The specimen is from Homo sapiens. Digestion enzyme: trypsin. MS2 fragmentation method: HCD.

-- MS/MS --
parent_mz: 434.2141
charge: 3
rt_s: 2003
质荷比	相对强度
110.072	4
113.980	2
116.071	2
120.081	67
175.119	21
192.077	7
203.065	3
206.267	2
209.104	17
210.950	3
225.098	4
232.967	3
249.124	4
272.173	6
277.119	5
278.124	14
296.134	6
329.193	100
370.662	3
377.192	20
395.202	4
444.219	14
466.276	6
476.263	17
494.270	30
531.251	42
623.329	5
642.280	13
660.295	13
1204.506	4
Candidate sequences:
1. AHSVVFESDGPR (very high, 99%)
Mods: none
Elemental formula: C56H85N17O19
Monoisotopic mass: 1299.6208 Da
Precursor error: -0.2 ppm
Share of listed intensity explained: 94%
Protein match: Zinc finger protein 516 (ZNF516, Q92618)
Protein positions: 1119-1130
Species: Homo sapiens
Observed mass: 1299.620 Da
Residues whose order the peaks leave open: A1-H2
Ions assigned: 110.072: immonium H | 120.081: immonium F | 175.119: y1 | 203.065: SD internal | 209.104: b2 | 225.098: HS internal | 249.124: FE-CO internal | 272.173: y2 | 277.119: FE internal | 278.124: b3-H2O | 296.134: b3 | 329.193: y3 | 377.192: b4-H2O | 395.202: b4 | 444.219: y4 | 466.276: a5 | 476.263: b5-H2O | 494.270: b5 | 531.251: y5 | 623.329: b6-H2O | 642.280: y6-H2O | 660.295: y6